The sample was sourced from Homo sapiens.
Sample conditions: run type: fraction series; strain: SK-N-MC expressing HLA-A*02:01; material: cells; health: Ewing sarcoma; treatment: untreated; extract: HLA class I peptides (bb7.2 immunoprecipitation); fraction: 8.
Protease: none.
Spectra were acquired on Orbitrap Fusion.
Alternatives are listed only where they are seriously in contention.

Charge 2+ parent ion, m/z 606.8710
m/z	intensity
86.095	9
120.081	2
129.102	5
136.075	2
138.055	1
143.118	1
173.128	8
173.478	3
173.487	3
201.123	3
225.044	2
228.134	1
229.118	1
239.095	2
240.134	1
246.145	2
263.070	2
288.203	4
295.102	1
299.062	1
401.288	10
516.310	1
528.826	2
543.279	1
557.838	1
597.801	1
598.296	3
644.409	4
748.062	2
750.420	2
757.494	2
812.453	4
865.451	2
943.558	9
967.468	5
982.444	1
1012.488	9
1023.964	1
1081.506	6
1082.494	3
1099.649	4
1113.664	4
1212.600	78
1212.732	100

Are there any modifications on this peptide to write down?
No modification to report.

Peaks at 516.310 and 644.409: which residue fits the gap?
Difference 128.099, in line with lysine (K) (residue mass 128.095).

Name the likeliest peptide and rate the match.
VGIGEIKDIRL
Certainty: firm, 99%

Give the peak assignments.
86.095 immonium L/I, 129.102 a2, 288.203 y2, 401.288 y3, 516.310 y4, 528.826 y9++, 644.409 y5, 757.494 y6, 812.453 b8, 943.558 y8, 1113.664 y10, 1212.732 precursor

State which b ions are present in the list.
b8.

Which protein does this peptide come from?
Protein wntless homolog (WLS, Q5T9L3), residues 211 to 221.

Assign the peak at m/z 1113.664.
You are looking at y10 at m/z 1113.664, which corresponds to the last 10 residues (GIGEIKDIRL), charge 1+.

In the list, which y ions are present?
y2, y3, y4, y5, y6, y8, y9 and y10.